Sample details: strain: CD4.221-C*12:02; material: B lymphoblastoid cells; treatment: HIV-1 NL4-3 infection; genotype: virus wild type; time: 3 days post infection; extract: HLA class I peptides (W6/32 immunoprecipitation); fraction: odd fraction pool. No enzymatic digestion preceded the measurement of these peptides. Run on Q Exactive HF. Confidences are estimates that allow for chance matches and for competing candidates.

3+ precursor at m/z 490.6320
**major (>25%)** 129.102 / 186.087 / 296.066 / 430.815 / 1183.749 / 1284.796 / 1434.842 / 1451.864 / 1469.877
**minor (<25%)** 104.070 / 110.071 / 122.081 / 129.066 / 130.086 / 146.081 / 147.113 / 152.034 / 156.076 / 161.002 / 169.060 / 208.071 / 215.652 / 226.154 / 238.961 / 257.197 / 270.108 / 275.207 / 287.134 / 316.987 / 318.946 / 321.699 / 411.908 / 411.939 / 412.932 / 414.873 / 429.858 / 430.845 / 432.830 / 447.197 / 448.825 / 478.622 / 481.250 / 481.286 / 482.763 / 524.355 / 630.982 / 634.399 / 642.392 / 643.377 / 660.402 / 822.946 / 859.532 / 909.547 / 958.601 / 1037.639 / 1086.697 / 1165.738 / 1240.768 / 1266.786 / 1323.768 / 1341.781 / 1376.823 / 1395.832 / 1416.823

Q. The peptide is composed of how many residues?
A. 13 residues.

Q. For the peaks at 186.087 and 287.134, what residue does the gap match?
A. The separation is 101.047, consistent with threonine (T) at residue mass 101.048.

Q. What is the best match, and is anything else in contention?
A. GQTPKVAKQEKKK 0.99

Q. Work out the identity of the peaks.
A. y1 147.11 | y2 275.21 | y5 660.40 | y7 859.53 | y8 958.60 | y9 1086.70 | y10 1183.75 | y11 1284.80 | b2 186.09 | b3 287.13 | b12 1323.77 | y1-H2O 129.10 | y1-NH3 130.09 | y2-H2O 257.20 | y5-H2O 642.39 | y5-NH3 643.38 | y5-H2O 2+ 321.70 | y10-H2O 1165.74 | y11-H2O 1266.79 | y12-NH3 1395.83 | b2-NH3 169.06 | b3-NH3 270.11 | parent 1469.88 | int(PKVAK) 524.36

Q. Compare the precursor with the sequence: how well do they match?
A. Referenced to the computed m/z of 490.6315, the error is +1.1 ppm.

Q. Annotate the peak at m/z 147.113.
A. m/z 147.113 is labelled y1, which refers to the last residue (K), charge 1+.

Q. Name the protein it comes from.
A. Ubiquitin-like FUBI-ribosomal protein eS30 fusion protein (FAU, P62861, Homo sapiens), residues 88 to 100.